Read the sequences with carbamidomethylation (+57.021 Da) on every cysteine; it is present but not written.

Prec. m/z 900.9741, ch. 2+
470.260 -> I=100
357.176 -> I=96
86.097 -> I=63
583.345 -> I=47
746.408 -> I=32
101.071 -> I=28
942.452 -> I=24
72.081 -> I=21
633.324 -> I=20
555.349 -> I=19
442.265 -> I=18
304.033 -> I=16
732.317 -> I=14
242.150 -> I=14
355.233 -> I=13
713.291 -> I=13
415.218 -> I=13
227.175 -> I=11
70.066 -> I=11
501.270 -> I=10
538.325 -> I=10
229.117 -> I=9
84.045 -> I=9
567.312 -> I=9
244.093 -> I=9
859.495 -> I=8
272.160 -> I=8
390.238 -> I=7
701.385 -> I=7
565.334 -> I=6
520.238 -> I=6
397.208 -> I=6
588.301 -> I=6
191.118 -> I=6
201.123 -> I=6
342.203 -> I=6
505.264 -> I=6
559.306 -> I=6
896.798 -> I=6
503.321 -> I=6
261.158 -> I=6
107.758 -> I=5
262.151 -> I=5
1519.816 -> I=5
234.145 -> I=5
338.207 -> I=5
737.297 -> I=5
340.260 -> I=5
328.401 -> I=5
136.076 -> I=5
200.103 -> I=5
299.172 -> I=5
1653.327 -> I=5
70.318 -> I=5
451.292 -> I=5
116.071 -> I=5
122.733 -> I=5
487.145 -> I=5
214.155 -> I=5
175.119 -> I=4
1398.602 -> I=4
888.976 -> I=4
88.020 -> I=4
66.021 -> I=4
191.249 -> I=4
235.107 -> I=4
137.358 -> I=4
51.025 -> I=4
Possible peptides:
#1 LDQLIYIPLPDEESR [99%]
Molecular formula: C81H129N19O27; Matched intensity: 67%; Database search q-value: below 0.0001; Protein: Transitional endoplasmic reticulum ATPase (CNAG_04851, J9VXL1); Location: 641-655; Observed mass: 1799.934 Da; Residues whose order the peaks leave open: L1-D2, P8-L9, P10-D11
Assignments:
y1 +R	175.12
y2 +S	262.15
y4 +EE	520.24
y6 +PD	732.32
y8 +PL	942.45
b2 +LD	229.12
b3 +Q	357.18
b4 +L	470.26
b5 +I	583.35
b6 +Y	746.41
b7 +I	859.50
b5-H2O	565.33
a2	201.12
a4	442.27
a5	555.35
int. QL-CO	214.16
int. LI	227.18
int. QL	242.15
int. DQ	244.09
int. QLI	355.23
int. LIY	390.24
int. LIYI	503.32
imm(P)	70.07
imm(E-H2O)	84.05
imm(L/I)	86.10
imm(Q)	101.07
imm(Y)	136.08

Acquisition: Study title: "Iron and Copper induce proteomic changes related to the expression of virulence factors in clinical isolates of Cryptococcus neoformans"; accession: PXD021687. Organism(s): Cryptococcus neoformans VNI. Sample conditions: strain: clinical isolate 2807 (VNI); material: cytoplasmic protein extract of yeast cells; medium: minimal medium. Proteolysis was carried out with trypsin. What were the spectra measured on? Q Exactive HF.